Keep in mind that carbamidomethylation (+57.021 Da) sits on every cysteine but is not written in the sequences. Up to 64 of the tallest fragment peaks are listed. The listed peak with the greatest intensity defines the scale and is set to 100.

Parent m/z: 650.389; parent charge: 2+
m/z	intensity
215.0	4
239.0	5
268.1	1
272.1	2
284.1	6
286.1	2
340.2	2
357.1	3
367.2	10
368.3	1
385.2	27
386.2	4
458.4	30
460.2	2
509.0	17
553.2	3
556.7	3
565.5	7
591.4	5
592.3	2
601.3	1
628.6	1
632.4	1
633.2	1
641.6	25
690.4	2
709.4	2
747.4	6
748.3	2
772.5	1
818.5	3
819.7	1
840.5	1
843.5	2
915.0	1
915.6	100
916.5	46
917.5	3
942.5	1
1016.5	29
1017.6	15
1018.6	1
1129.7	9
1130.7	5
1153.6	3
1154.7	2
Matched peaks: b3 (284.1), a4 (357.1), b4-H2O (367.2), b4-H2O isotope (368.3), b4 (385.2), b4 isotope (386.2), y9++ (458.4), y10++ (509.0), b6 (553.2), y11++ (565.5), y5 (591.4), prec-H2O++ (641.6), b8 (709.4), y7 (747.4), y7 isotope (748.3), y8 (818.5), b9 (840.5), y9 (915.6), y9 isotope (916.5), y10 (1016.5), y10 isotope (1017.6), y11 (1129.7), y11 isotope (1130.7), b12 (1153.6), b12 isotope (1154.7)
Suggested sequence: VAITPAGVMTLVK
Certainty: firm
Mods: none
Chemical formula: C59H106N14O16S
Monoisotopic mass: 1298.7632 Da
Share of listed intensity explained: 90%
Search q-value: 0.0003
From protein: Alanine dehydrogenase (HNR31_000555, A0A7W0BXA1)
Order taken from the database: V1-A2, G7-V8, T10-V12

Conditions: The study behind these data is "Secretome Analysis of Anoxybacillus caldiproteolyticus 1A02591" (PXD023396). Sampled organism(s): Thermaerobacillus caldiproteolyticus. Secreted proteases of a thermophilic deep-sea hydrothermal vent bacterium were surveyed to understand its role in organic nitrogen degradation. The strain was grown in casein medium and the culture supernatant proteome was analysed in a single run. The peptides come from proteins digested with trypsin. The instrument was LTQ Orbitrap Elite, and the fragmentation method was CID. The fragment scans are low resolution (about ±0.5 m/z).